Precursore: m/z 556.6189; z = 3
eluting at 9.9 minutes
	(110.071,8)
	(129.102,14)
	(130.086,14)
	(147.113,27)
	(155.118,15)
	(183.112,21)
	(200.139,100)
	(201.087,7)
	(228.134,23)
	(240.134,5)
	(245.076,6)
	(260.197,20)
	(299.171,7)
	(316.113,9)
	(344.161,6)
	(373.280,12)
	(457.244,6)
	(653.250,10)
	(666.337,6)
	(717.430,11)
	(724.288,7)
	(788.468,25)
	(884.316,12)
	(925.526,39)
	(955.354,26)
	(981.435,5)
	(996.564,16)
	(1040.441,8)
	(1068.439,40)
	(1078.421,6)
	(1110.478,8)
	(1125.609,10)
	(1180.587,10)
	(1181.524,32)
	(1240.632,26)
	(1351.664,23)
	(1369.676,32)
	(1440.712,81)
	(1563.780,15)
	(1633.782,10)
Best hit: NLAEDEAHAC(cam)AILIK
Conf.: 99%
Alternatives: nothing close
Chemical formula: C71H118N20O24S
Calculated mass: 1666.8349 Da
Explained intensity: 67%
Observed mass: 1666.835 Da
Fragment assignments: 110.07 is immonium H; 129.10 is y1-H2O; 130.09 is y1-NH3; 147.11 is y1; 200.14 is a2; 201.09 is int AE; 228.13 is b2; 245.08 is int ED; 260.20 is y2; 299.17 is b3; 316.11 is int AED; 373.28 is y3; 717.43 is y6; 788.47 is y7; 925.53 is y8; 996.56 is y9; 1125.61 is y10; 1240.63 is y11; 1351.66 is y12-H2O; 1369.68 is y12; 1440.71 is y13

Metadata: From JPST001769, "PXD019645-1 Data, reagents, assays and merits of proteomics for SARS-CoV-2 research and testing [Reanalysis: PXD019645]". The sample was digested using trypsin. Measurements were performed with Orbitrap Fusion Lumos as the instrument.